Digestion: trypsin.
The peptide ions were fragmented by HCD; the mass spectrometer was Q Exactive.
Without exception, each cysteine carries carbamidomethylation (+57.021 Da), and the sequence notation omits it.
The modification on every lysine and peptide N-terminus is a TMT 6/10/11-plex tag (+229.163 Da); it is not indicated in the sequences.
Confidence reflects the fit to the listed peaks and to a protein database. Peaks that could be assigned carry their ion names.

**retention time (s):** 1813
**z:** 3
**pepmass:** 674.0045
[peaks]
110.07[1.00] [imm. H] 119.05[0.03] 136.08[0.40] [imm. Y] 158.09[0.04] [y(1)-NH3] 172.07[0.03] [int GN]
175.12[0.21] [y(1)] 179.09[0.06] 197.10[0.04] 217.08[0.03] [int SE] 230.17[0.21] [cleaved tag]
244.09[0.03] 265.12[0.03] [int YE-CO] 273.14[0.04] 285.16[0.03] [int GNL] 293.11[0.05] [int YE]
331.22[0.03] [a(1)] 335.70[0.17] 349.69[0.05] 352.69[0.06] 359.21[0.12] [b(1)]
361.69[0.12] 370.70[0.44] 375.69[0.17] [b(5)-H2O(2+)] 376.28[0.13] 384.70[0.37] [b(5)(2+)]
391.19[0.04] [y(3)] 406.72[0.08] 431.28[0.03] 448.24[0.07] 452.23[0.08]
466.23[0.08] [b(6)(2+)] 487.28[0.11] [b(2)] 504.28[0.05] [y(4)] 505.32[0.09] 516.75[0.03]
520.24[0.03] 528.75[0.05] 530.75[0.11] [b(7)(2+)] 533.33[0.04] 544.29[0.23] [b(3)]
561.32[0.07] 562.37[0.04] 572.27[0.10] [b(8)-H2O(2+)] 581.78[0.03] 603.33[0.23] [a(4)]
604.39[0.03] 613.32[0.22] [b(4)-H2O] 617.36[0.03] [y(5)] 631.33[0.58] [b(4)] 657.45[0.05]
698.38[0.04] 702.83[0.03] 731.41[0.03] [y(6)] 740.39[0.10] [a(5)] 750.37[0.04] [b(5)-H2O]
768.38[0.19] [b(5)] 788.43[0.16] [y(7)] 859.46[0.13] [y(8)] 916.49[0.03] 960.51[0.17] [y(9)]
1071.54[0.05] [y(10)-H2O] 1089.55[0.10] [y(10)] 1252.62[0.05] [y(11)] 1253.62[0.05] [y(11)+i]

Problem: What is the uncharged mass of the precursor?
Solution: By the relation M = (m/z − 1.00728) × 3, M is 2018.992 Da.

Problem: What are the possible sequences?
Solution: EQGSHYETAGNLLSER
Estimated confidence: 0.99

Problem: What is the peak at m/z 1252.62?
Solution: For m/z 1252.62, the assignment is y(11): the last 11 residues (YETAGNLLSER), charge 1+.

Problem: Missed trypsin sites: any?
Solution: It has none.

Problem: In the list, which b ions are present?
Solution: b1, b2, b3, b4, b5, b6 and b7.

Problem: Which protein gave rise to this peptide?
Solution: Microtubule-actin cross-linking factor 1, isoforms 1/2/3/4 (Macf1, Q9QXZ0), residues 2925 to 2940.